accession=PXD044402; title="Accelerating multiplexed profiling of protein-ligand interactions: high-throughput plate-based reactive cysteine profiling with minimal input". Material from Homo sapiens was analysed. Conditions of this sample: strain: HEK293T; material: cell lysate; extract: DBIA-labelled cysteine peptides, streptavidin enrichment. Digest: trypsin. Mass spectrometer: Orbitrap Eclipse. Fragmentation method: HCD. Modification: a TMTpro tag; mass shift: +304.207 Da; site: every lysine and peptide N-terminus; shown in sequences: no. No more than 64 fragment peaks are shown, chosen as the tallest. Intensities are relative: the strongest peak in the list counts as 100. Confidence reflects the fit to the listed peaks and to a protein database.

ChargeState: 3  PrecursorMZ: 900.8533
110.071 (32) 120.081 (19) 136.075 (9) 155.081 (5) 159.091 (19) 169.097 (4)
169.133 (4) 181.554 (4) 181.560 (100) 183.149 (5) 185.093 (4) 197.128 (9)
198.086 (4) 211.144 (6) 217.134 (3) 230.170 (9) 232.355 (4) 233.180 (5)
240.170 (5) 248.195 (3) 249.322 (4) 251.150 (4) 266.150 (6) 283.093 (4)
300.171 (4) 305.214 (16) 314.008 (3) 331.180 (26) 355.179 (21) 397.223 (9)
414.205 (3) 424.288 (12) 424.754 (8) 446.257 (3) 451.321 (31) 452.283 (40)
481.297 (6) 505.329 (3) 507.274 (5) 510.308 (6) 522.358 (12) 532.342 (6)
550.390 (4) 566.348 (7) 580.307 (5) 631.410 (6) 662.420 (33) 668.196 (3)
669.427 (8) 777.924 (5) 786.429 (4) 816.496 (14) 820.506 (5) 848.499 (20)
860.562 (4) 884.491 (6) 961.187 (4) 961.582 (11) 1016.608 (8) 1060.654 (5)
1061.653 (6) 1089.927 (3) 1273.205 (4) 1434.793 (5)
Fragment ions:
- y1 +K, 451.321
- y2 +A, 522.358
- y3 +F, 669.427
- y4 +F, 816.496
- y6 +TV, 1016.608
- b1 +F, 452.283
- b3 +PI, 662.420
- b4 +W, 848.499
- b5 +I, 961.582
- b6 +V, 1060.654
- b10, 1434.793
- b11^2 +H, 786.429
- y2-NH3, 505.329
- b13-H2O^2, 884.491
- a1, 424.288
- a4, 820.506
- internal PI-CO, 183.149
- internal PI, 211.144
- internal HL, 251.150
- internal IW, 300.171
- internal PIW, 397.223
- internal PIWI, 510.308
- imm H, 110.071
- imm F, 120.081
- imm W, 159.091
- tag ion, 305.214
- b6 13C, 1061.653
Assignment: FPIWIVGSETHLTVFFAK
Certainty: 99%
PTMs: only the fixed ones
Calculated monoisotopic mass: 2699.5336 Da
Intensity explained: 52%
Bond coverage: 12 of 17
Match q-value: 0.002
Protein match: Ubiquitin carboxyl-terminal hydrolase MINDY-3 (MINDY3, Q9H8M7)
Organism: Homo sapiens
Neutral mass: 2699.538 Da